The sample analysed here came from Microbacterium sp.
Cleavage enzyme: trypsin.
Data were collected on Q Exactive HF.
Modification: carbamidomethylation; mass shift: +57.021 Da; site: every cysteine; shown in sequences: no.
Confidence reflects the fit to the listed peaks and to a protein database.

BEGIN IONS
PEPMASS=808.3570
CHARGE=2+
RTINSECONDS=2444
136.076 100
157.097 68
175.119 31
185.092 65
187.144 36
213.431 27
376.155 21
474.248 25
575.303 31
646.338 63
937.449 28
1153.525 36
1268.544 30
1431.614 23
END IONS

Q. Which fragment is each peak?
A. y1 +R = 175.119 | y4 +PAM = 474.248 | y5 +T = 575.303 | y6 +A = 646.338 | y8 +QY = 937.449 | y10 +SE = 1153.525 | y11 +D = 1268.544 | y12 +Y = 1431.614 | b2 +SP = 185.092 | a2 = 157.097 | Imm-Y = 136.076

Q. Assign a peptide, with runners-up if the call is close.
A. SPYDSEQYATPAMR
Est. probability: 0.99

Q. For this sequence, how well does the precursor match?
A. The expected m/z is 808.3565, making the error +0.6 ppm.